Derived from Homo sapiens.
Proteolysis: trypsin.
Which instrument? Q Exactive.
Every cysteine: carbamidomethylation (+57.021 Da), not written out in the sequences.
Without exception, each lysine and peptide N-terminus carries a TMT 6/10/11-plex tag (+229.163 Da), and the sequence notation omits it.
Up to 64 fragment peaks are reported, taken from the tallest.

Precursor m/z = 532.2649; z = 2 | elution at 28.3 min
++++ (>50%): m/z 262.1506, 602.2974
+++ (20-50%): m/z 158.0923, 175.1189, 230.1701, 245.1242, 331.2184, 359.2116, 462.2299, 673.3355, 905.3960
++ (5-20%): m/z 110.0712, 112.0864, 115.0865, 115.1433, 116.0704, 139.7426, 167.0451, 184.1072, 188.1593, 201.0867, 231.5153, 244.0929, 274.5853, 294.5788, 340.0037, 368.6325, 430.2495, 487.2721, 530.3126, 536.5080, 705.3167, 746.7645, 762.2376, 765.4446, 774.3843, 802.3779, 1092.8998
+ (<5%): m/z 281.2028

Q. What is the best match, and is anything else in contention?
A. EAGDAESR
How sure: 0.99

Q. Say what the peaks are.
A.
* 112.0864 = R-NH3 immonium
* 158.0923 = y_1-NH3
* 175.1189 = y_1
* 201.0867 = int. AE
* 230.1701 = intact tag
* 244.0929 = int. AGD
* 245.1242 = y_2-NH3
* 262.1506 = y_2
* 331.2184 = a_1
* 359.2116 = b_1
* 430.2495 = b_2
* 462.2299 = y_4
* 487.2721 = b_3
* 602.2974 = b_4
* 673.3355 = b_5
* 705.3167 = y_7
* 774.3843 = a_6
* 802.3779 = b_6